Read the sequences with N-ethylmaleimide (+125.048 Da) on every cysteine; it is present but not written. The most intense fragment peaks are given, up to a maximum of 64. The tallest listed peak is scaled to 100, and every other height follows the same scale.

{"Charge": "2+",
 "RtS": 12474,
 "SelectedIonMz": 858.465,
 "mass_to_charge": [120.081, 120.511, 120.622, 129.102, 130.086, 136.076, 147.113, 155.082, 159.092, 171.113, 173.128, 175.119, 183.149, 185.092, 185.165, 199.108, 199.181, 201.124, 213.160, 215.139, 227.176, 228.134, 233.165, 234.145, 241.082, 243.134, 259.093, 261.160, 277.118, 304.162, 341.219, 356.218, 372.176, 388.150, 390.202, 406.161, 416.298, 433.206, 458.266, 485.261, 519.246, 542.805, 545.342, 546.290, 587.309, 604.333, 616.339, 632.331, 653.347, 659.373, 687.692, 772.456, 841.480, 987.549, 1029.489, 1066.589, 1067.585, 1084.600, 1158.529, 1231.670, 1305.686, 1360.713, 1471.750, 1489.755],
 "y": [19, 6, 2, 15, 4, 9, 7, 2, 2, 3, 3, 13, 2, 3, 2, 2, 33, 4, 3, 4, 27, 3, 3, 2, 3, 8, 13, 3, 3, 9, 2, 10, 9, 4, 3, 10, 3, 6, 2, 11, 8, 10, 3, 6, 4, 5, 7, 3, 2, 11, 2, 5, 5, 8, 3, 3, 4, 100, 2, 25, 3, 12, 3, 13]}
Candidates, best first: {"LLEEFPTNILLEER": "confident, 99%"}
PTMs: none; Backbone bonds with an ion: 11 of 13; Source protein: Vacuolar protein sorting-associated protein 39 homolog (Vps39, Q9VEA2); Position in protein: 670-683; Protein's organism: Drosophila melanogaster; Order not shown by the fragments: T7-N8
Peak identities: 175.119 y_1 +R, 304.162 y_2 +E, 433.206 y_3 +E, 546.290 y_4 +L, 659.373 y_5 +L, 772.456 y_6 +I, 987.549 y_8 +TN, 1084.600 y_9 +P, 542.805 y_9^2, 1231.670 y_10 +F, 616.339 y_10^2, 1360.713 y_11 +E, 1489.755 y_12 +E, 227.176 b_2 +LL, 356.218 b_3 +E, 485.261 b_4 +E, 632.331 b_5 +F, 1066.589 y_9-H2O, 1471.750 y_12-H2O, 199.181 a_2, 604.333 a_5, 171.113 int(PT-CO), 199.108 int(PT), 215.139 int(LE-CO), 228.134 int(NI), 241.082 int(EE-H2O), 243.134 int(LE), 259.093 int(EE), 277.118 int(EF), 341.219 int(NIL), 372.176 int(LEE), 388.150 int(EEF-H2O), 406.161 int(EEF), 519.246 int(LEEF), 120.081 immonium F, 1067.585 y_9-H2O 13C

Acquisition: Derived from Drosophila melanogaster. The proteins were cleaved with trypsin. Fragmentation by HCD; spectra measured on Q Exactive Plus.